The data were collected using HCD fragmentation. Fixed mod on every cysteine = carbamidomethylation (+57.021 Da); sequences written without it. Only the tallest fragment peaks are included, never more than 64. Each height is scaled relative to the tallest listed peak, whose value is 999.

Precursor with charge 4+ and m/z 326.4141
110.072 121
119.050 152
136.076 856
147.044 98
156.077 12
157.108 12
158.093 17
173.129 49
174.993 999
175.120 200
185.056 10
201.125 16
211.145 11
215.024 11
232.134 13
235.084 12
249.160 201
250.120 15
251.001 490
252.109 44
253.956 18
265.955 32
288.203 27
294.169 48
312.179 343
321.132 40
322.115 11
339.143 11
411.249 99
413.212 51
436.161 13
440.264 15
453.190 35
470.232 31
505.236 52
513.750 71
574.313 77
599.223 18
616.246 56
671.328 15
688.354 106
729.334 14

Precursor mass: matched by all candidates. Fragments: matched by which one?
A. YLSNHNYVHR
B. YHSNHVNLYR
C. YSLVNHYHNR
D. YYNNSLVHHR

Candidate A, YLSNHNYVHR. Matched b and y ions stand at 9 for A, 1 for B, 2 for C and 2 for D.

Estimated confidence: confident
Ions assigned: 136.076 is Y immonium | 312.179 is y2 | 249.160 is a2 | 175.120 is y1 | 110.072 is H immonium | 688.354 is y5 | 411.249 is y3 | 574.313 is y4 | 513.750 is y8(2+) | 505.236 is y8-17(2+) | 413.212 is y6(2+) | 173.129 is int. LS-28 | 294.169 is y2-18 | 252.109 is int. NH | 321.132 is int. SNH-18 | 470.232 is y7(2+) | 158.093 is y1-17 | 201.125 is int. LS | 671.328 is y5-17 | 729.334 is b6 | 157.108 is y1-18 | 339.143 is int. SNH